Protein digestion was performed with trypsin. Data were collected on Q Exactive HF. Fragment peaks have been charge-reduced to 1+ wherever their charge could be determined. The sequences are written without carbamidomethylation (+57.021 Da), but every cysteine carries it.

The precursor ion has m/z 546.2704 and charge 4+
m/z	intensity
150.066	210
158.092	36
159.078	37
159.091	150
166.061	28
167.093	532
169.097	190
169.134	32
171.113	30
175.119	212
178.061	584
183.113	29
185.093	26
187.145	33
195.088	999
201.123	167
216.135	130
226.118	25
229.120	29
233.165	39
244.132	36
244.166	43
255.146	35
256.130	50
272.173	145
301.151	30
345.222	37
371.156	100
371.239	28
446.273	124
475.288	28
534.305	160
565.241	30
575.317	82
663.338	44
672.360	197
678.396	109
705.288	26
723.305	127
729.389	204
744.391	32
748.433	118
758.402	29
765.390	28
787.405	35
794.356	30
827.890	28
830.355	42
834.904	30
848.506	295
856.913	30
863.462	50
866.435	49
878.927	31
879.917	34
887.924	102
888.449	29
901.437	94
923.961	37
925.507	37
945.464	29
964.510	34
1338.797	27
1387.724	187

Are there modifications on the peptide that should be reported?
None to report.

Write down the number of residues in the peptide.
Its length is 18 residues.

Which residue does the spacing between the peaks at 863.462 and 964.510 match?
That is a gap of 101.048, so it matches threonine (T) (residue mass 101.048).

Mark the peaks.
m/z 175.119: y1
m/z 201.123: a2
m/z 534.305: y4
m/z 159.091: Imm-W
m/z 272.173: y2
m/z 748.433: y6
m/z 863.462: y7
m/z 158.092: y1-NH3
m/z 255.146: y2-NH3
m/z 964.510: y8
m/z 229.120: b2
m/z 827.890: y14(2+)
m/z 371.239: y3

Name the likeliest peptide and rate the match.
LDIWTAHEDHTDTLYVPR (almost certain, 99%)

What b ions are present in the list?
b2.